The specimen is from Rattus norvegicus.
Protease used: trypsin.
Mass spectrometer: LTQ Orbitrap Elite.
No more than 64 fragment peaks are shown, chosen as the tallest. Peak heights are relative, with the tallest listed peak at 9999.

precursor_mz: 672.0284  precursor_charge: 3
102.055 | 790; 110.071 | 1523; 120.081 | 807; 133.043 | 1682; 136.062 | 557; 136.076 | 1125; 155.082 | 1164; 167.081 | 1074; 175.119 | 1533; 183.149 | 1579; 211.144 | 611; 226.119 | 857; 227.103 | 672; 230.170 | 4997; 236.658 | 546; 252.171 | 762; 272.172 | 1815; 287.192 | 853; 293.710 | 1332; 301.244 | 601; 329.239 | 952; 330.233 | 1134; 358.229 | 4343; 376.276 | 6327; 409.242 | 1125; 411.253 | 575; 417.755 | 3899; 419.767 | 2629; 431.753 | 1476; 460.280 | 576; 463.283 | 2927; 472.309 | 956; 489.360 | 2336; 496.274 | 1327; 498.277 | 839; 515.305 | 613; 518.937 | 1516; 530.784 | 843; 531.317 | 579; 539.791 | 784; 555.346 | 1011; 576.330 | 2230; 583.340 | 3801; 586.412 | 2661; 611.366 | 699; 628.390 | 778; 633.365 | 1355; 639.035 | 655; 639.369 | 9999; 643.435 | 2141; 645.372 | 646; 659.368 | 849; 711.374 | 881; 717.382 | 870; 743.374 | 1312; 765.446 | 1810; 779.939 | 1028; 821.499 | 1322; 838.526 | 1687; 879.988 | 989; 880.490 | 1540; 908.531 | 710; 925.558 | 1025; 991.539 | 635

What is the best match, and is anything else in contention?
- [TMT6plex]-GAPQLS[Phospho]PESPLLSRPR, secure

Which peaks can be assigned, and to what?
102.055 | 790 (imm E); 110.071 | 1523 (unknown); 120.081 | 807 (unknown); 133.043 | 1682 (unknown); 136.062 | 557 (unknown); 136.076 | 1125 (unknown); 155.082 | 1164 (unknown); 167.081 | 1074 (unknown); 175.119 | 1533 (y1); 183.149 | 1579 (PL-28 internal); 211.144 | 611 (PL internal); 226.119 | 857 (PQ internal); 227.103 | 672 (PE internal); 230.170 | 4997 (intact tag); 236.658 | 546 (unknown); 252.171 | 762 (unknown); 272.172 | 1815 (y2); 287.192 | 853 (b1); 293.710 | 1332 (unknown); 301.244 | 601 (unknown); 329.239 | 952 (unknown); 330.233 | 1134 (a2); 358.229 | 4343 (b2); 376.276 | 6327 (unknown); 409.242 | 1125 (unknown); 411.253 | 575 (unknown); 417.755 | 3899 (unknown); 419.767 | 2629 (y7^2+); 431.753 | 1476 (unknown); 460.280 | 576 (unknown); 463.283 | 2927 (y8^2+); 472.309 | 956 (unknown); 489.360 | 2336 (unknown); 496.274 | 1327 (unknown); 498.277 | 839 (y4-17); 515.305 | 613 (y4); 518.937 | 1516 (unknown); 530.784 | 843 (unknown); 531.317 | 579 (unknown); 539.791 | 784 (unknown); 555.346 | 1011 (a4); 576.330 | 2230 (y10^2+); 583.340 | 3801 (b4); 586.412 | 2661 (unknown); 611.366 | 699 (y5-17); 628.390 | 778 (y5); 633.365 | 1355 (unknown); 639.035 | 655 (unknown); 639.369 | 9999 (prec-98^3+); 643.435 | 2141 (unknown); 645.372 | 646 (unknown); 659.368 | 849 (unknown); 711.374 | 881 (unknown); 717.382 | 870 (unknown); 743.374 | 1312 (unknown); 765.446 | 1810 (b6-98); 779.939 | 1028 (y14-98^2+); 821.499 | 1322 (y7-17); 838.526 | 1687 (y7); 879.988 | 989 (unknown); 880.490 | 1540 (unknown); 908.531 | 710 (y8-17); 925.558 | 1025 (y8); 991.539 | 635 (b8-98)

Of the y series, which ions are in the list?
y1, y2, y4, y5, y7, y8 and y10.

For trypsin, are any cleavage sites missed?
Missed sites: 0.

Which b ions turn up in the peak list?
b1, b2 and b4.

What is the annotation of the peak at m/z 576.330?
The peak at m/z 576.330 belongs to y10^2+, i.e. the last 10 residues (PESPLLSRPR), charge 2+.